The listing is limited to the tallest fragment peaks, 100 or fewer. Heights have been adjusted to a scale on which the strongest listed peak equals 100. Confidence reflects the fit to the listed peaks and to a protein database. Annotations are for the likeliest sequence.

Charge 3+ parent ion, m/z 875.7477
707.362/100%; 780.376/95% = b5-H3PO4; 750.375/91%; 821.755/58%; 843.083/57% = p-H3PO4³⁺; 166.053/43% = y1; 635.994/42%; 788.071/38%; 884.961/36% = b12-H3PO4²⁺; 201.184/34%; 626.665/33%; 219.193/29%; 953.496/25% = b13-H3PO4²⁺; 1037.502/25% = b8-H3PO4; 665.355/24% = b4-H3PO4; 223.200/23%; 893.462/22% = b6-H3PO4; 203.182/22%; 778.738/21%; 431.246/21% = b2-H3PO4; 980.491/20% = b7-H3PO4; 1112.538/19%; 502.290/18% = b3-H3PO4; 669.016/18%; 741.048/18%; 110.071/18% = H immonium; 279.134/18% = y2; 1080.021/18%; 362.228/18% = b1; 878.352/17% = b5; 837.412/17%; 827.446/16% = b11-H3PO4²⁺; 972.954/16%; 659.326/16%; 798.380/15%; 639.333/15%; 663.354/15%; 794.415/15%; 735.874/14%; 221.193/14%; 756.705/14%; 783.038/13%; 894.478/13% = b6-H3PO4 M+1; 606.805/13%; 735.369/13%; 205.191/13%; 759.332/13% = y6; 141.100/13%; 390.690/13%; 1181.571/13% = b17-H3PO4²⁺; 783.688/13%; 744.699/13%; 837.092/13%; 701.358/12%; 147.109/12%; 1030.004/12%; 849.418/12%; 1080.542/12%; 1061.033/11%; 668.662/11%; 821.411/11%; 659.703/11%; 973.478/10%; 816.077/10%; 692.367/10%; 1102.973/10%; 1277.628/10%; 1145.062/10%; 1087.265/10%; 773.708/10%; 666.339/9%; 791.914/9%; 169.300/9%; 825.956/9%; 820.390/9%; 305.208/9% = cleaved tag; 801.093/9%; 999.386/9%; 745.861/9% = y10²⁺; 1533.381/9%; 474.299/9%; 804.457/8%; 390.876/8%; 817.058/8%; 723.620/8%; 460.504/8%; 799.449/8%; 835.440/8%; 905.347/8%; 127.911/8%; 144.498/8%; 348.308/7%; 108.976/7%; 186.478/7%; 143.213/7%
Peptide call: (itraq8)-GS(ph)AYDLSGPSK(itraq8)DHVDELM(ox), firm, 99%
Modifications: an iTRAQ 8-plex tag on the N-terminus, phosphorylation on S2, an iTRAQ 8-plex tag on K11 and oxidation on M18
Chemical formula: C95[13C]14H174N27[15N]2O41PS
Theoretical neutral mass: 2624.2291 Da
Intensity explained: 31%
Bond coverage: 6 of 17
Stretches of unproven order: S2-D5, L6-G8, P9-D12, H13-E16

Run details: The sample derives from Phaeodactylum tricornutum. Sample details: material: cells; fraction: fraction 2. Mass spectrometer: LTQ Orbitrap Velos.